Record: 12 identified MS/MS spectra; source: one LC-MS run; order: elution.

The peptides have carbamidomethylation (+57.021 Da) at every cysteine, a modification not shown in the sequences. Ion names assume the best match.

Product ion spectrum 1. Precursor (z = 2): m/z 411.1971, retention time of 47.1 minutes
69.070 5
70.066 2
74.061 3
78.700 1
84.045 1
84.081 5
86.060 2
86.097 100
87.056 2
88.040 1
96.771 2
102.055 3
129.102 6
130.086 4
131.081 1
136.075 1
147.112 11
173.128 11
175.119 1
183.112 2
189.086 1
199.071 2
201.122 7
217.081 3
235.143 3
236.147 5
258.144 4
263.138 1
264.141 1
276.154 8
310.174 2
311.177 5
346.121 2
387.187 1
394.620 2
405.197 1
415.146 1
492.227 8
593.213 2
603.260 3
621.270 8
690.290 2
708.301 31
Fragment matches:
  84.045 immonium E-H2O
  84.081 immonium K-NH3
  86.097 immonium L/I
  102.055 immonium E
  129.102 y1-H2O
  130.086 y1-NH3
  147.112 y1
  173.128 a2
  183.112 b2-H2O
  189.086 int(SE-CO)
  199.071 int(SE-H2O)
  201.122 b2
  217.081 int(SE)
  258.144 y2-H2O
  276.154 y2
  346.121 int(ESE)
  387.187 y3-H2O
  405.197 y3
  492.227 y4
  603.260 y5-H2O
  621.270 y5
  690.290 y6-H2O
  708.301 y6
Proposed sequence: ISESEEK
Assignment confidence: near certain
Elemental formula: C33H56N8O16
Precursor mass error: -2.2 ppm

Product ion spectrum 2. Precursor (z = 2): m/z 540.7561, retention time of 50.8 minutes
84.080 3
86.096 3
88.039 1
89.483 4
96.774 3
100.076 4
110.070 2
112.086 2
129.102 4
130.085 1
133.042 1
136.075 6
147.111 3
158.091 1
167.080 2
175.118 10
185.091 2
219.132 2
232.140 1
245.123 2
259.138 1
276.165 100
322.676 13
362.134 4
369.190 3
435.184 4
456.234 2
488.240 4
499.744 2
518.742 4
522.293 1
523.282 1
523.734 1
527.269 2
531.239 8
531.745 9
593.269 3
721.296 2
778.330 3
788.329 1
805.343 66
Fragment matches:
  88.039 immonium D
  112.086 immonium R-NH3
  136.075 immonium Y
  158.091 y1-NH3
  175.118 y1
  259.138 y2-NH3
  276.165 y2
  322.676 y5^2
  369.190 int(DRP)
  488.240 y4
  531.745 p-H2O^2
  593.269 b5
  805.343 b7
Proposed sequence: YGTDRPDTR
Assignment confidence: very likely
Elemental formula: C44H69N15O17
Precursor mass error: -1.8 ppm

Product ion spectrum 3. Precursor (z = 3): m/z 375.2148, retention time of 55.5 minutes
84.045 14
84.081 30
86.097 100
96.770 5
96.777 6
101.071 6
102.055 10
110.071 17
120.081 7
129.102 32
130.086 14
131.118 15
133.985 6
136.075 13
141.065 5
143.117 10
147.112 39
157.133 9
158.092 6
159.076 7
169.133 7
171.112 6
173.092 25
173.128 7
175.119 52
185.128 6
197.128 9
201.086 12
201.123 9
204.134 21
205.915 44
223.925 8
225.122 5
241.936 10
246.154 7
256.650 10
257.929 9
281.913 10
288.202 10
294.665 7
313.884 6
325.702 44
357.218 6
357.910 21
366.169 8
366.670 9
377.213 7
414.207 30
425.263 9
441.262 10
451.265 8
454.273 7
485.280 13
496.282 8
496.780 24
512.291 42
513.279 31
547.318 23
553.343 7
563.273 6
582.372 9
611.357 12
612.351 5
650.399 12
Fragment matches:
  84.045 immonium E-H2O
  86.097 immonium L/I
  101.071 immonium Q
  102.055 immonium E
  110.071 immonium H
  158.092 y1-NH3
  175.119 y1
  256.650 y4^2
  288.202 y2
  414.207 b3
  425.263 y3
  485.280 a4
  512.291 y4
  513.279 b4
  611.357 y5
  612.351 b5
Proposed sequence: REQVVSHLR
Assignment confidence: near certain
Elemental formula: C47H82N18O14
Precursor mass error: -2.9 ppm

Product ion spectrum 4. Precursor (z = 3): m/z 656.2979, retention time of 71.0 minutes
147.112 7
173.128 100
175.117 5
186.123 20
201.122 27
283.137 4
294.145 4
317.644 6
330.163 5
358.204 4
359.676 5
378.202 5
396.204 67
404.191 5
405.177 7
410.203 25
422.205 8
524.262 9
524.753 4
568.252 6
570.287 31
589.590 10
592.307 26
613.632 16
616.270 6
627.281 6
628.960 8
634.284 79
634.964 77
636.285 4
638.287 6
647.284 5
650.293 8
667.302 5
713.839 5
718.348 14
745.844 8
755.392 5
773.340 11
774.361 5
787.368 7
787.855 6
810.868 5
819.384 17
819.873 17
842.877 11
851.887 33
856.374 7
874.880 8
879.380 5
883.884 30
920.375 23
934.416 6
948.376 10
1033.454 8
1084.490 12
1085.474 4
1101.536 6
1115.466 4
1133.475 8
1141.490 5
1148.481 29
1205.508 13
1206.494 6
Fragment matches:
  147.112 y1
  173.128 a2
  186.123 int(GK)
  201.122 b2
  294.145 y2
  317.644 y5^2
  330.163 b3
  358.204 y3-CH4SO
  378.202 y7-CH4SO^2
  404.191 y3-H2O
  405.177 y3-NH3
  410.203 y7^2
  422.205 y3
  524.262 y9^2
  570.287 y5-CH4SO
  589.590 y15^3
  616.270 y5-H2O
  634.284 y5
  634.964 p-CH4SO^3
  650.293 p-H2O^3
  667.302 b12^2
  745.844 y13^2
  773.340 b14^2
  851.887 y15-CH4SO^2
  856.374 b8-CH4SO
  874.880 y15-H2O^2
  883.884 y15^2
  920.375 b8
  934.416 y8
  1033.454 b9
  1084.490 b10-CH4SO
  1148.481 b10
  1205.508 b11
Proposed sequence: SIEM(ox)GRDDLDGKPDQM(ox)K
Assignment confidence: near certain
Elemental formula: C78H131N23O32S2
Precursor mass error: -2.7 ppm

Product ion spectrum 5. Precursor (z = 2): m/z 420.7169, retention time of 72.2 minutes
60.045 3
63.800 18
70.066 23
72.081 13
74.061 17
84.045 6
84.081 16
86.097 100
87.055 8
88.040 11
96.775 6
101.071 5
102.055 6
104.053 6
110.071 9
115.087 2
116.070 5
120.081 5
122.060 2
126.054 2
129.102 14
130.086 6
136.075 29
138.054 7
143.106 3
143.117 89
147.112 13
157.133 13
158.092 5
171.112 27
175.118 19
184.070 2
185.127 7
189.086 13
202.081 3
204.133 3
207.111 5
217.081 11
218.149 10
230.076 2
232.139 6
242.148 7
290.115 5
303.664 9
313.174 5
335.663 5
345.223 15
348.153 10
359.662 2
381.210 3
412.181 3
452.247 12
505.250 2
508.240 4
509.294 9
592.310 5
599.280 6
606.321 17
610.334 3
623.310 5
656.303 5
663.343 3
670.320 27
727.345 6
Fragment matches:
  84.081 immonium K-NH3
  86.097 immonium L/I
  104.053 immonium M
  129.102 y1-H2O
  130.086 y1-NH3
  136.075 immonium Y
  143.117 a2
  147.112 y1
  157.133 int(LA-CO)
  171.112 b2
  185.127 int(LA)
  218.149 y2
  242.148 b3
  290.115 int(AM(ox)A)
  303.664 y6-CH4SO^2
  335.663 y6^2
  381.210 y3
  452.247 y4
  599.280 y5
  606.321 y6-CH4SO
  670.320 y6
Proposed sequence: GLAM(ox)AYAK
Assignment confidence: near certain
Elemental formula: C37H61N9O11S
Precursor mass error: -2.2 ppm

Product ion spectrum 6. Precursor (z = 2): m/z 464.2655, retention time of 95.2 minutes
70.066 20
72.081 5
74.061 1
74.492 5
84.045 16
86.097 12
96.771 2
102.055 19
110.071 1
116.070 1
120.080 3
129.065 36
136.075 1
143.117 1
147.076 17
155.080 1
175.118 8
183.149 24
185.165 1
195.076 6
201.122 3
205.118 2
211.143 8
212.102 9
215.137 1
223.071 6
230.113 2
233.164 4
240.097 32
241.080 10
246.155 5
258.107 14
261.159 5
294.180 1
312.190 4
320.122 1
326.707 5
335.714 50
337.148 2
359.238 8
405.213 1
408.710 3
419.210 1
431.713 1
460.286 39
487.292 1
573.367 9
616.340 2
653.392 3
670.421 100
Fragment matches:
  70.066 immonium P
  74.061 immonium T
  84.045 immonium E-H2O
  86.097 immonium L/I
  102.055 a1
  175.118 y1
  183.149 int(PI-CO)
  211.143 int(PI)
  215.137 int(IT)
  230.113 a2
  240.097 b2-H2O
  241.080 b2-NH3
  246.155 y2
  258.107 b2
  294.180 int(PIT-H2O)
  312.190 int(PIT)
  326.707 y6-H2O^2
  335.714 y6^2
  337.148 b3-H2O
  359.238 y3
  460.286 y4
  573.367 y5
  653.392 y6-NH3
  670.421 y6
Proposed sequence: EQPITLAR
Assignment confidence: near certain
Elemental formula: C40H70N12O13
Precursor mass error: -2.2 ppm

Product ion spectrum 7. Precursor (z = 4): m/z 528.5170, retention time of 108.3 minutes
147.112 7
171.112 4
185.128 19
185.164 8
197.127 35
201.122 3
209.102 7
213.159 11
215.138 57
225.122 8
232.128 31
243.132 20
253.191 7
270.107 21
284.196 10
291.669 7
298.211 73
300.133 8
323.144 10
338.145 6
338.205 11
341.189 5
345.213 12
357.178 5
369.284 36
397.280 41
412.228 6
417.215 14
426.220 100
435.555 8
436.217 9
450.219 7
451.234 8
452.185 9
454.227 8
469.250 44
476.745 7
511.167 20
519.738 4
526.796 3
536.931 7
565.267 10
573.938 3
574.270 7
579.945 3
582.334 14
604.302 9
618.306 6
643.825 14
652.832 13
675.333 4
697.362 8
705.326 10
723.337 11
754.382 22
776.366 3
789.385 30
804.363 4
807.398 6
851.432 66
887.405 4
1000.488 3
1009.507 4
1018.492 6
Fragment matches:
  147.112 y1
  171.112 int(LG)
  209.102 int(AH)
  215.138 a2
  225.122 b2-H2O
  243.132 b2
  270.107 int(PGD)
  291.669 y6^2
  323.144 int(AHN)
  338.145 int(EAH)
  338.205 b3-H2O
  341.189 y3
  412.228 y4
  417.215 y9-H2O^2
  426.220 y9^2
  435.555 y14^3
  452.185 int(EAHN)
  454.227 int(PPTGT)
  469.250 y5
  476.745 y10^2
  582.334 y6
  604.302 y13^2
  643.825 y14-H2O^2
  652.832 y14^2
  697.362 y7
  754.382 y8
  789.385 b7-H2O
  807.398 b7
  851.432 y9
  1009.507 y11
Proposed sequence: EILEAHNPPTGTPGDLGAGHK
Assignment confidence: near certain
Elemental formula: C91H143N27O31
Precursor mass error: -2.6 ppm

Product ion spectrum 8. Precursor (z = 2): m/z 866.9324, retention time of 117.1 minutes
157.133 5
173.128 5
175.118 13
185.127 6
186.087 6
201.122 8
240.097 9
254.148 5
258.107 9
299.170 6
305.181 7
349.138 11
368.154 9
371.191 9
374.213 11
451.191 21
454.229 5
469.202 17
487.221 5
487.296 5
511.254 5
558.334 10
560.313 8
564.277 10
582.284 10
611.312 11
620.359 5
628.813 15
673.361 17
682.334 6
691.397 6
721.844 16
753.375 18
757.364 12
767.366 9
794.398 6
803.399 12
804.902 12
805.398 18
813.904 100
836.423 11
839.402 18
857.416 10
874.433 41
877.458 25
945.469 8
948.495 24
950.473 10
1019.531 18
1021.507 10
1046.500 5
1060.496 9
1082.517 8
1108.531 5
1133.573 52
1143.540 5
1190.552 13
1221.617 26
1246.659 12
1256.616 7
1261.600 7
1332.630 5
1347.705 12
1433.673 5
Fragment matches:
  201.122 y2-NH3
  240.097 b2-H2O
  258.107 b2
  299.170 int(INA)
  305.181 y3
  368.154 b3-H2O
  469.202 b4-H2O
  582.284 b5-H2O
  620.359 y6
  691.397 y7
  767.366 b7-H2O
  877.458 y9
  948.495 y10
  1019.531 y11
  1133.573 y12
  1246.659 y13
  1347.705 y14
Proposed sequence: EQQTINAAGEATTLSAK
Assignment confidence: very likely
Elemental formula: C71H121N21O29
Precursor mass error: -7.9 ppm

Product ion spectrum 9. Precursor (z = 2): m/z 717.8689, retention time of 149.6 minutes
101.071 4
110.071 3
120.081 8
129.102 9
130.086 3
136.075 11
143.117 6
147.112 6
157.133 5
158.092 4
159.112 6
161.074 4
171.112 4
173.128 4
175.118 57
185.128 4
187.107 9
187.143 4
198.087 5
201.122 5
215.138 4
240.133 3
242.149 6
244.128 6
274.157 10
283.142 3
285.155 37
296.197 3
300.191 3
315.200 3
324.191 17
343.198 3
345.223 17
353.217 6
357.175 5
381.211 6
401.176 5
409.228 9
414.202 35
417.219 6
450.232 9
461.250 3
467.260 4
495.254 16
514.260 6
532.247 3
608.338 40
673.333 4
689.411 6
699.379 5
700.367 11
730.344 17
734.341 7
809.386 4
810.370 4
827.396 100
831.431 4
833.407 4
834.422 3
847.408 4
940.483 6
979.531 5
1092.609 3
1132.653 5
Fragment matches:
  101.071 immonium Q
  143.117 int(LG-CO)
  158.092 y1-NH3
  171.112 int(LG)
  175.118 y1
  285.155 int(LGN)
  296.197 a3
  324.191 b3
  353.217 a4
  381.211 b4
  414.202 y7^2
  417.219 y3
  467.260 a5
  495.254 b5
  532.247 y4
  608.338 b6
  730.344 y6
  809.386 y7-H2O
  810.370 y7-NH3
  827.396 y7
  940.483 y8
Proposed sequence: (pyro)-QVLGNLPPTDNQR
Assignment confidence: near certain
Elemental formula: C61H99N19O21
Precursor mass error: -2.1 ppm

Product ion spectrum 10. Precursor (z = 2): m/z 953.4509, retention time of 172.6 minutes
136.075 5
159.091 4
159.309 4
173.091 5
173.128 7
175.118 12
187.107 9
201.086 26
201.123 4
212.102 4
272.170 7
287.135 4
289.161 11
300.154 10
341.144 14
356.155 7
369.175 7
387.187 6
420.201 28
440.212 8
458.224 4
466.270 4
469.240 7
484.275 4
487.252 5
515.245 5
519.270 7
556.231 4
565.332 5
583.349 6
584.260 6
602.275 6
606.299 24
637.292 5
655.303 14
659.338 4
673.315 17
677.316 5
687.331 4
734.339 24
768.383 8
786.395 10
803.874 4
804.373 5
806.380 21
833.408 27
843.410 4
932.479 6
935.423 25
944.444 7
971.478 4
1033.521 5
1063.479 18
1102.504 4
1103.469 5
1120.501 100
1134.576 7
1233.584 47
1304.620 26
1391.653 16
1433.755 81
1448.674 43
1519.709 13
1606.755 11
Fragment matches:
  173.091 a2
  175.118 y1
  187.107 int(VS)
  201.086 b2
  287.135 int(AGSA)
  289.161 y2
  300.154 b3
  369.175 b4-H2O
  387.187 b4
  420.201 y3
  440.212 b5-H2O
  458.224 b5
  487.252 a6
  515.245 b6
  519.270 y4
  584.260 b7-H2O
  602.275 b7
  606.299 y5
  655.303 b8-H2O
  673.315 b8
  687.331 y13-H2O^2
  768.383 b9-H2O
  786.395 b9
  803.874 y16^2
  804.373 y16^2 iso1
  806.380 y7
  843.410 b10
  935.423 y8
  944.444 p-H2O^2
  971.478 b11
  1063.479 y9
  1103.469 y10-NH3
  1120.501 y10
  1233.584 y11
  1304.620 y12
  1391.653 y13
  1448.674 y14
  1519.709 y15
  1606.755 y16
Proposed sequence: AEVSAGSALGQEAESVMNR
Assignment confidence: near certain
Elemental formula: C76H128N24O31S
Precursor mass error: -1.3 ppm

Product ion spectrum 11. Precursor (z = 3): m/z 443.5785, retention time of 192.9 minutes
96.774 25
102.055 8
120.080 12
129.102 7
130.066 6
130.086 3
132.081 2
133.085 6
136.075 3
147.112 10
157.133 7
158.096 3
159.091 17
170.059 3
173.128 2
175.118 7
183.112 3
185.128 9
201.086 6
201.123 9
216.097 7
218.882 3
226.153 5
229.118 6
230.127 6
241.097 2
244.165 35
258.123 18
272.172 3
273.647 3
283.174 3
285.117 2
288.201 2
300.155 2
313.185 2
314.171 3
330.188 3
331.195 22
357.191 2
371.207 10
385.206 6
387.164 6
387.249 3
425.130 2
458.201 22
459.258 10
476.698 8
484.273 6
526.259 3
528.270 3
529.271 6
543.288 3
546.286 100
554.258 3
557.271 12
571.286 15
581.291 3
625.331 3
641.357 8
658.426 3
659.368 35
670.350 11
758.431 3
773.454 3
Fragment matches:
  102.055 immonium E
  129.102 y1-H2O
  130.086 y1-NH3
  147.112 y1
  157.133 int(AI-CO)
  159.091 immonium W
  173.128 int(LS-CO)
  183.112 int(LS-H2O)
  185.128 int(AI)
  201.086 int(AE)
  201.123 int(LS)
  216.097 int(SQ)
  226.153 y2-H2O
  229.118 int(EV)
  230.127 y4^2
  244.165 y2
  258.123 b2
  273.647 y5^2
  300.155 int(AEV)
  313.185 y3-H2O
  314.171 y3-NH3
  330.188 y6^2
  331.195 y3
  371.207 b3
  385.206 int(AIAE)
  459.258 y4
  528.270 y5-H2O
  543.288 a5
  546.286 y5
  571.286 b5
  641.357 y6-H2O
  659.368 y6
  670.350 b6
  758.431 y7
Proposed sequence: WAIAEVLSQSPK
Assignment confidence: near certain
Elemental formula: C61H97N15O18
Precursor mass error: +0.1 ppm

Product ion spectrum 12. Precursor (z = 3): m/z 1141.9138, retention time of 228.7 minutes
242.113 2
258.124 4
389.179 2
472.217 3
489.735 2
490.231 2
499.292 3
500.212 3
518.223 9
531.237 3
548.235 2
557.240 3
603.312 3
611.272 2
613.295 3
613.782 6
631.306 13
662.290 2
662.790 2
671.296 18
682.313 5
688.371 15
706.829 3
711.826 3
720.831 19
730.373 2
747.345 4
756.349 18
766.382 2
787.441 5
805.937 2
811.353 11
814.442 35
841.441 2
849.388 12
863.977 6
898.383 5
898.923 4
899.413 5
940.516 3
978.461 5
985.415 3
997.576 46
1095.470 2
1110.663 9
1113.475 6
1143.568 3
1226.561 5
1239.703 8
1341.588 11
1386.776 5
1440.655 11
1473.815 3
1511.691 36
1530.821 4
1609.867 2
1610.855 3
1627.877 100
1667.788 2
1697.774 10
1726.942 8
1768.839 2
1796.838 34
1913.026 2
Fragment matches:
  242.113 int(PGS)
  258.124 int(AW)
  389.179 int(PGSF)
  472.217 int(DVAW)
  499.292 y9^2
  518.223 int(PGSFE)
  548.235 b11-H2O^2
  557.240 b11^2
  611.272 b6
  613.782 b12^2
  631.306 int(PGSFEL)
  662.290 b13-H2O^2
  662.790 b13-NH3^2
  671.296 b13^2
  682.313 b7
  688.371 y6
  711.826 b14-H2O^2
  720.831 b14^2
  747.345 b15-H2O^2
  756.349 b15^2
  787.441 y7
  811.353 b8
  814.442 y15^2
  849.388 b16^2
  863.977 y16^2
  898.383 b9
  898.923 b17^2
  985.415 b10
  997.576 y9
  1095.470 b11-H2O
  1110.663 y10
  1113.475 b11
  1226.561 b12
  1239.703 y11
  1341.588 b13
  1386.776 y12
  1440.655 b14
  1473.815 y13
  1511.691 b15
  1530.821 y14
  1609.867 y15-H2O
  1610.855 y15-NH3
  1627.877 y15
  1697.774 b16
  1726.942 y16
  1768.839 a17
  1796.838 b17
  1913.026 y17
Proposed sequence: HGVDTTAESSQLDVAWVPGSFELPLVSQNLAR
Assignment confidence: near certain
Elemental formula: C151H235N41O50
Precursor mass error: +2.6 ppm

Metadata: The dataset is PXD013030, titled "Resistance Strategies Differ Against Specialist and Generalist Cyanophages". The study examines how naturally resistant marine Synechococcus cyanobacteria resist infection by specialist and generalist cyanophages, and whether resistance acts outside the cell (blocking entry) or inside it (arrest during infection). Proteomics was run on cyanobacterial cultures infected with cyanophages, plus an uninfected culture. The sample: organism: Synechococcus; treatment: cyanophage infection. Enzymatic digestion was performed using trypsin. Acquisition details: instrument Q Exactive, fragmentation HCD.